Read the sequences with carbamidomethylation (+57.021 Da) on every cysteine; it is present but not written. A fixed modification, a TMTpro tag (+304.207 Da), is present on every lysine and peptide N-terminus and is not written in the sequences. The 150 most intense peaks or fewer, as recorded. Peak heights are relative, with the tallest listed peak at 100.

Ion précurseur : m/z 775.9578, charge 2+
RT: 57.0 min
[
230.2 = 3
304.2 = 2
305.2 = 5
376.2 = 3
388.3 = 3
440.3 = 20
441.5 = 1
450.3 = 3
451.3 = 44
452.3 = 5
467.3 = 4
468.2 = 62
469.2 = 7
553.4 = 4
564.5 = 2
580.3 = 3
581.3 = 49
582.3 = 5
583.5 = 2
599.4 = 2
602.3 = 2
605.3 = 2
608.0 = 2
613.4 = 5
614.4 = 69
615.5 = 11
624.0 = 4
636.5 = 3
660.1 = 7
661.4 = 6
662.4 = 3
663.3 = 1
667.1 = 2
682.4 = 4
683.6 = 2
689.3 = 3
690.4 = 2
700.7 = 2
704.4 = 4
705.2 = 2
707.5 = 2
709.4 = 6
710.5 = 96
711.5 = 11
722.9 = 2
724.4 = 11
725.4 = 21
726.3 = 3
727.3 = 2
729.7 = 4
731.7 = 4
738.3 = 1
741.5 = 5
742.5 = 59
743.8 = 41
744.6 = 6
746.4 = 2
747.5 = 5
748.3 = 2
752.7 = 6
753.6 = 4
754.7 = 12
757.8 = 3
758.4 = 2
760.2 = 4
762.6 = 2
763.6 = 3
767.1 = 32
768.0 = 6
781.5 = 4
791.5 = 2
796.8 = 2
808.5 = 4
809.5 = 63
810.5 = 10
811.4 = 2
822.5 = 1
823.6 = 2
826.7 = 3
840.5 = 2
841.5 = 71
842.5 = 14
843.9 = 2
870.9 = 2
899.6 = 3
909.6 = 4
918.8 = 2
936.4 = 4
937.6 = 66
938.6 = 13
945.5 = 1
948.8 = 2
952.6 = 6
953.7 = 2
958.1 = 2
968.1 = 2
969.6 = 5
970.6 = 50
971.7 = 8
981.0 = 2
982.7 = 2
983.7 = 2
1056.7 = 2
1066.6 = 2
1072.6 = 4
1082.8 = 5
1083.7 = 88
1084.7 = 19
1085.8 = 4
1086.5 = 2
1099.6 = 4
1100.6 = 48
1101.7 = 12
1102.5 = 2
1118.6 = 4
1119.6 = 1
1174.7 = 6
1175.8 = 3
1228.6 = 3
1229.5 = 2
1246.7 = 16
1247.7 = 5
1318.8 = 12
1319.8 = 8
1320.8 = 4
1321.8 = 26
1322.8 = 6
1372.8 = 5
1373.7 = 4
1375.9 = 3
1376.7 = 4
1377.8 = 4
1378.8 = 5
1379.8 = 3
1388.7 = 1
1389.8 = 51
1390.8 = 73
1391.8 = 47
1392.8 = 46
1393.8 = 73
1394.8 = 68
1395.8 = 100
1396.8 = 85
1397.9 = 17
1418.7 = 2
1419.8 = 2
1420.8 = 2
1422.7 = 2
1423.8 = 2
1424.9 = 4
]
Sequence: YLEVQYK [very high]
Modifications: only the fixed ones | Elemental formula: C61[13C]14H117N11[15N]4O19 | Theoretical neutral mass: 1549.9001 Da | Intensity explained: 50% | Source protein: Cell adhesion molecule 1 (CADM1, Q9BY67) | Residues: 236-242 | Organism: Homo sapiens | Residues whose order the peaks leave open: none
Fragment ions: 451.3 is y1 +K, 614.4 is y2 +Y, 742.5 is y3 +Q, 841.5 is y4 +V, 970.6 is y5 +E, 1083.7 is y6 +L, 468.2 is b1 +Y, 581.3 is b2 +L, 710.5 is b3 +E, 809.5 is b4 +V, 937.6 is b5 +Q, 1100.6 is b6 +Y, 724.4 is y3-H2O, 725.4 is y3-NH3, 952.6 is y5-H2O, 1066.6 is y6-NH3, 440.3 is a1, 553.4 is a2, 682.4 is a3, 781.5 is a4, 1072.6 is a6, 767.1 is precursor-H2O++, 452.3 is y1 isotope, 469.2 is b1 isotope, 582.3 is b2 isotope, 615.5 is y2 isotope, 711.5 is b3 isotope, 726.3 is y3-NH3 isotope, 810.5 is b4 isotope, 842.5 is y4 isotope, 938.6 is b5 isotope, 953.7 is y5-H2O isotope, 971.7 is y5 isotope, 1084.7 is y6 isotope, 1101.7 is b6 isotope

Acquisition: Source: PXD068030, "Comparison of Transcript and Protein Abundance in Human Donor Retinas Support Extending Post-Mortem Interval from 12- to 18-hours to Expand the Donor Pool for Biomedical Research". Species of origin: Homo sapiens. Recorded for this sample: material: retina (macular punch inferior to fovea); mixed in multiplex: post-mortem interval 12 h and 18 h, 7 donors; fraction: high pH fraction 29% acetonitrile. Digestion enzyme: trypsin. The fragmentation method was CID, and the measurements were made on Orbitrap Eclipse. Fragment m/z values are accurate only to about 0.5.